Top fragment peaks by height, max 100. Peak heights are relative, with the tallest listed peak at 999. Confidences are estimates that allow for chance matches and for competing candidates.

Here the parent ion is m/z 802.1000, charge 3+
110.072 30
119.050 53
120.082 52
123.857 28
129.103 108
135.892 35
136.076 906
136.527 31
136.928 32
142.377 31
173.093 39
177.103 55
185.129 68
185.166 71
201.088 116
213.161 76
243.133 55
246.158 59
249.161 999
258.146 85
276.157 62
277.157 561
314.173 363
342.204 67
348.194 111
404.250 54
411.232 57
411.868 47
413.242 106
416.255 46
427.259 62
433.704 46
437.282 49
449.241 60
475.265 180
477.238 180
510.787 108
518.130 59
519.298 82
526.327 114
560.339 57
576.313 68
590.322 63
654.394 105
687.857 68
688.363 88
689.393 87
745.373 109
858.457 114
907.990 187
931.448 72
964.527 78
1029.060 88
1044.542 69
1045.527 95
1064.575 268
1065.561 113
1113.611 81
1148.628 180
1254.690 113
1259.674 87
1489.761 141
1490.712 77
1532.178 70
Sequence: YLAEIVLIDDFSNKEHLKEK
Confidence: near certain
Chemical formula: C110H174N26O34
Monoisotopic mass: 2403.2686 Da
Mass error: +4.0 ppm
Backbone bonds with an ion: 11 of 19
From protein: N-acetylgalactosaminyltransferase 7 (GALNT7, Q86SF2)
Location: 238-257
Protein's organism: Homo sapiens
Neutral mass: 2403.278 Da
Interpreted peaks:
* 110.072 = imm. H
* 120.082 = imm. F
* 129.103 = y1-H2O
* 136.076 = imm. Y
* 173.093 = int. AE-CO
* 185.129 = int. LA
* 185.166 = int. IV-CO
* 201.088 = int. AE
* 213.161 = int. IV
* 243.133 = int. EI
* 249.161 = a2
* 258.146 = y2-H2O
* 276.157 = y2
* 277.157 = b2
* 314.173 = int. LAE
* 342.204 = int. EIV
* 348.194 = b3
* 404.250 = y3
* 413.242 = int. AEIV
* 427.259 = int. LAEI
* 449.241 = a4
* 477.238 = b4
* 590.322 = b5
* 654.394 = y5
* 687.857 = y11²⁺
* 688.363 = y11²⁺ isotope
* 689.393 = b6
* 745.373 = y12²⁺
* 858.457 = y14²⁺
* 907.990 = y15²⁺
* 964.527 = y16²⁺
* 1029.060 = y17²⁺
* 1064.575 = y18²⁺
* 1259.674 = y10

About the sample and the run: The material is from Homo sapiens. The sample was digested using trypsin. Dissociation method: HCD.